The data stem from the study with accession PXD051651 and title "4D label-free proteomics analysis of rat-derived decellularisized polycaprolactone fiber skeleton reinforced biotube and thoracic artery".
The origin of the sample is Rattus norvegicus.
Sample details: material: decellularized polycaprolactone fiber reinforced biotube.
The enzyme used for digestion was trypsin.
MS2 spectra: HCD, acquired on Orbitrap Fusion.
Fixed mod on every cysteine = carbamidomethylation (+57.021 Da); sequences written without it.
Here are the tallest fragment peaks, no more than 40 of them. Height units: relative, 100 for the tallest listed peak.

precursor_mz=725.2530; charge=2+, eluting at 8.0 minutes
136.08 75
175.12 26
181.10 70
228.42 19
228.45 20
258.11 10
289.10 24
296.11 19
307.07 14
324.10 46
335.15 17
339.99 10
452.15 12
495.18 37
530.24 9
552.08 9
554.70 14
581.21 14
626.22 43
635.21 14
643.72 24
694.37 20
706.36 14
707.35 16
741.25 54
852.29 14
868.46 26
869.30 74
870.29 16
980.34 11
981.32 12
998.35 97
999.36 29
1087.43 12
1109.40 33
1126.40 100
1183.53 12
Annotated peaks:
y1 +R: 175.12
y2 +C: 335.15
y3 +C: 495.18
y4 +M: 626.22
y5 +D: 741.25
y6 +Q: 869.30
y7 +E: 998.35
y8 +Q: 1126.40
y9^2+ +C: 643.72
b2 +YC: 324.10
b3 +Q: 452.15
b4 +E: 581.21
y6-NH3: 852.29
y7-H2O: 980.34
y7-NH3: 981.32
y8-H2O^2+: 554.70
y9-NH3^2+: 635.21
a2: 296.11
internal-QE: 258.11
internal-CQ: 289.10
immonium Y: 136.08
Top hit: YCQEQDMCCR [high, 99%]
Mods: only the fixed ones | Theoretical neutral mass: 1448.4941 Da | Error: -1.8 ppm | Share of listed intensity explained: 69% | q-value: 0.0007 | Protein match: Tubulointerstitial nephritis antigen-like (Tinagl1, Q9EQT5)